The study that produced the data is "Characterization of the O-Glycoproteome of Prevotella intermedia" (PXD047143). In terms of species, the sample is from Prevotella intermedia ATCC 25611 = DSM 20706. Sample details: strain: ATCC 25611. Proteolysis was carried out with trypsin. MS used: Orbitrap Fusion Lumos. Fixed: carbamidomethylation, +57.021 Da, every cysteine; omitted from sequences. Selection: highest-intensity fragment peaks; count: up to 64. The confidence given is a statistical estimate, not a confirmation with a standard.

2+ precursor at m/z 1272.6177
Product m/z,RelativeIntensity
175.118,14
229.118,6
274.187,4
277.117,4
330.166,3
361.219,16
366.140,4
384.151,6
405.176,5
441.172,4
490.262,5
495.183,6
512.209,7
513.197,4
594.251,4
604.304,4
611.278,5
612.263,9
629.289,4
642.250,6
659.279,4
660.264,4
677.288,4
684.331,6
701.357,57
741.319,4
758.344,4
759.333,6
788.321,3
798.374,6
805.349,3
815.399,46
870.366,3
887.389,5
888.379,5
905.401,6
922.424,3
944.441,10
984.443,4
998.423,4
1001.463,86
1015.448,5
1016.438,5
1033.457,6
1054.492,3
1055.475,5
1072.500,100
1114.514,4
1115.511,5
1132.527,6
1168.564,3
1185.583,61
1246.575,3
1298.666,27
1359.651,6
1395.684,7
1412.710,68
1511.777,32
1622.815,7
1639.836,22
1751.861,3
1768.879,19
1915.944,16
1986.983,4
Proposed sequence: VETNGGAFEQVNLLAGENPNESVR, very high, 99%
Molecular formula: C107H170N32O40 | Theoretical neutral mass: 2543.2252 Da | Precursor mass error: -1.7 ppm | Share of listed intensity explained: 91% | Bonds covered: 20 of 23 | Order not fixed by the main ion series: V1-E2, N4-G6
Marked peaks:
ion	m/z
y1	175.118
b2	229.118
y2	274.187
FE internal	277.117
b3	330.166
y3	361.219
FEQ internal	405.176
y4	490.262
y5	604.304
b7-H2O	611.278
b7-NH3	612.263
b7	629.289
y6-NH3	684.331
y6	701.357
b8-H2O	758.344
b8-NH3	759.333
y7-NH3	798.374
y7	815.399
b9-H2O	887.389
b9-NH3	888.379
b9	905.401
y8	944.441
y9-NH3	984.443
y9	1001.463
b10-H2O	1015.448
b10-NH3	1016.438
b10	1033.457
y10-H2O	1054.492
y10-NH3	1055.475
y10	1072.500
b11-H2O	1114.514
b11-H2O 13C	1115.511
b11	1132.527
y11-NH3	1168.564
y11	1185.583
b12	1246.575
y12	1298.666
b13	1359.651
y13-NH3	1395.684
y13	1412.710
y14	1511.777
y15-NH3	1622.815
y15	1639.836
y16-NH3	1751.861
y16	1768.879
y17	1915.944
y18	1986.983